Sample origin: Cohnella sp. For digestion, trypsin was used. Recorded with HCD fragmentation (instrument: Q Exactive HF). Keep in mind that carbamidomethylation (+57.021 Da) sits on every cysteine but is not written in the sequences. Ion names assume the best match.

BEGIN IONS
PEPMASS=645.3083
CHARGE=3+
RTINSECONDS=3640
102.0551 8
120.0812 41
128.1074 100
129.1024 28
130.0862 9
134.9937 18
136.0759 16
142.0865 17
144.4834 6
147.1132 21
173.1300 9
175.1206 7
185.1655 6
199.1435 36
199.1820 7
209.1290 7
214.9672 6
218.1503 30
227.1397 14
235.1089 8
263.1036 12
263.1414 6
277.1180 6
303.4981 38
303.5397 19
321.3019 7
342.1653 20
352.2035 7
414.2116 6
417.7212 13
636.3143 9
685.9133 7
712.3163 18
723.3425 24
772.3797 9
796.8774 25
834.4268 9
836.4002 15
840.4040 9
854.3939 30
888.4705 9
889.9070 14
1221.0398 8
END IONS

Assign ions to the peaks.
147.1132 is y1 +K, 218.1503 is y2 +A, 712.3163 is y6, 840.4040 is y7 +K, 723.3425 is y12^2, 796.8774 is y13^2 +F, 854.3939 is y14^2 +D, 889.9070 is y15^2 +A, 227.1397 is b2 +[Acetyl]-LA, 342.1653 is b3 +D, 129.1024 is y1-18, 130.0862 is y1-17, 209.1290 is b2-18, 128.1074 is a1, 199.1435 is a2, 235.1089 is internal-DF-28, 263.1036 is internal-DF, 277.1180 is internal-FE, 102.0551 is immonium E, 120.0812 is immonium F, 136.0759 is immonium Y

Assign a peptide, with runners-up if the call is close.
{"[Acetyl]-LADFFEESLKYTDDAK": "high, 85%"}

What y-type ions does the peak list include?
y1, y2, y6, y7, y12, y13, y14 and y15.

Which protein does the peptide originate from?
Aspartyl/glutamyl-tRNA(Asn/Gln) amidotransferase subunit B (gatB, A0ABT6TKZ9, Cohnella hashimotonis), residues 329 to 344.

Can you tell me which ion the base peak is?
m/z 128.1074 is identified as a1, representing the first residue (L), charge 1+, minus CO.